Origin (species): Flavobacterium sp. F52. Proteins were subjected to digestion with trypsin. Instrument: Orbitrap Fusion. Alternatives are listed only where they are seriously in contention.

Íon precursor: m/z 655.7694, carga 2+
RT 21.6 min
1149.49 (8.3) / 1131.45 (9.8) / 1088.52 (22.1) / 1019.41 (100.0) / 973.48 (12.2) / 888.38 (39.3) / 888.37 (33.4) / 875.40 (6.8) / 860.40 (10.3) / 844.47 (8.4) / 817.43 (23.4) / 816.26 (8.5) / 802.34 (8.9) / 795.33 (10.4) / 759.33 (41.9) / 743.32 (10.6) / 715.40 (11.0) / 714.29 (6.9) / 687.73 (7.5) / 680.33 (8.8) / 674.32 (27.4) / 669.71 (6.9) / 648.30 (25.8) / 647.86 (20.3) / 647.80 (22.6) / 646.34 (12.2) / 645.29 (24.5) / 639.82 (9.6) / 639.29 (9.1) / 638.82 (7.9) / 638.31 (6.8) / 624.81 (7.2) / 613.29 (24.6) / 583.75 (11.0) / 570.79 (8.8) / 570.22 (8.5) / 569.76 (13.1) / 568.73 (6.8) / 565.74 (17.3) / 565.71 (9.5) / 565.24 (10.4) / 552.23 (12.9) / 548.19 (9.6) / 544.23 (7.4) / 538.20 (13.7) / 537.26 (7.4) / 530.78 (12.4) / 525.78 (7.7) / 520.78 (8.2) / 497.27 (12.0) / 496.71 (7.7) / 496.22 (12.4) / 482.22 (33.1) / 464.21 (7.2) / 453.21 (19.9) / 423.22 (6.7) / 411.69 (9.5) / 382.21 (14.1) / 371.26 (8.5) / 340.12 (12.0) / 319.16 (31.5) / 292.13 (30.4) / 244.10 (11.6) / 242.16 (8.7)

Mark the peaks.
y3 at 319.16 | y4 at 482.22 | y5 at 645.29 | y6 at 759.33 | y7 at 888.37 | y8 at 1019.41 | b2 at 292.13 | y4-18 at 464.21 | y9-18^2+ at 565.24 | int(MENY) at 538.20

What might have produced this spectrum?
YQMENYYDGK
Reliability: almost certain, 99%

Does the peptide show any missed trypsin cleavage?
No missed sites.